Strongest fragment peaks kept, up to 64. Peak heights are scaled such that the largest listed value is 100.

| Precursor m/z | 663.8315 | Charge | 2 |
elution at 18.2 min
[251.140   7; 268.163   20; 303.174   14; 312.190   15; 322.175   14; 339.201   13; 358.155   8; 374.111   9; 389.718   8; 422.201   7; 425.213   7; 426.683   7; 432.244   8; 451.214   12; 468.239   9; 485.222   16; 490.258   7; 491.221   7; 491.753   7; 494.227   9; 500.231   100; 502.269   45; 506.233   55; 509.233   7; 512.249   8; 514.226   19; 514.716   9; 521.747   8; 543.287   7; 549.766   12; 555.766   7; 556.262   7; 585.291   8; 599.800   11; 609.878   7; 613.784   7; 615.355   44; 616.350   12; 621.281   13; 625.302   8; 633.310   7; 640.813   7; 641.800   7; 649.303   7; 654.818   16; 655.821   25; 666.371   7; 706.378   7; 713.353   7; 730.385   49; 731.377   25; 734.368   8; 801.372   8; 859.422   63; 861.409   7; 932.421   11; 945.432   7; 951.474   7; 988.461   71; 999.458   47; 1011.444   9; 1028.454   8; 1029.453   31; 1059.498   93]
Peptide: [+26.0157]-QLAEEDLAQQR 60%; or other 40%
Observed mass: 1325.648 Da
Ions assigned: 303.174 y2+; 502.269 y4+; 615.355 y5+; 730.385 y6+; 859.422 y7+; 988.461 y8+; 1059.498 y9+; 268.163 b2+; 339.201 b3+; 468.239 b4+; 713.353 y6-NH3+; 521.747 y9-NH3++; 251.140 b2-NH3+; 322.175 b3-NH3+; 451.214 b4-NH3+; 654.818 precursor-H2O++; 358.155 int EDL

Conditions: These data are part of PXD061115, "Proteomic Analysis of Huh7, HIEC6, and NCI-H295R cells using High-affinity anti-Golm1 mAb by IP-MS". The origin of the sample is Homo sapiens. Recorded for this sample: strain: HIEC-6; treatment: control IgG pull-down; extract: immunoprecipitation. Protease: trypsin. The experiment used Bruker Daltonics timsTOF series as its mass spectrometer.